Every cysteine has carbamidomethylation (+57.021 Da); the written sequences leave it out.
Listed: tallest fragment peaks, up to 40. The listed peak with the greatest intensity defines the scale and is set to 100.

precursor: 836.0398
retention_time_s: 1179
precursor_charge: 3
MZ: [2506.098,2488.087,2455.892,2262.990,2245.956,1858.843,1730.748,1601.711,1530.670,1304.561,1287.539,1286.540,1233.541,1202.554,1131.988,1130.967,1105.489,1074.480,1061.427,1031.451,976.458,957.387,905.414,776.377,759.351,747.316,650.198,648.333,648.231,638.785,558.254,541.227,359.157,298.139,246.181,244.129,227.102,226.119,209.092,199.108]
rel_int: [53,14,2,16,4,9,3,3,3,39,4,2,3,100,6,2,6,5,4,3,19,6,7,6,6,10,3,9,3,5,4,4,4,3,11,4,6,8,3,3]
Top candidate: DKDSSDVKDENAPEAEQGTEDVK
Conf.: 99%
Modifications: none; Formula: C100H160N28O47; Theoretical neutral mass: 2505.0991 Da; Explained intensity: 85%; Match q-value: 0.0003; Neutral mass: 2505.098 Da; Order not fixed by the main ion series: D1-K2, S4-D6, K8-N11, Q17-D21, V22-K23
Peak annotations: b2-H2O+ at 226.12, b2-NH3+ at 227.10, b2+ at 244.13, y2+ at 246.18, internal APE at 298.14, b3+ at 359.16, b7+ at 747.32, y7-NH3+ at 759.35, y7+ at 776.38, y8+ at 905.41, y9+ at 976.46, y20++ at 1074.48, y10+ at 1105.49, b21++ at 1130.97, y21++ at 1131.99, y11+ at 1202.55, b11+ at 1233.54, b12-H2O+ at 1286.54, b12-NH3+ at 1287.54, b12+ at 1304.56, b14+ at 1530.67, b15+ at 1601.71, b16+ at 1730.75, y17+ at 1858.84, y21-NH3+ at 2245.96, y21+ at 2262.99, prec+ at 2506.10

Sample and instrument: The sample was obtained from Carassius carassius. Experimental condition: material: brain; extract: phosphopeptides (TiO2 enrichment). Digestion protease: trypsin. Measurements were performed with Q Exactive as the instrument.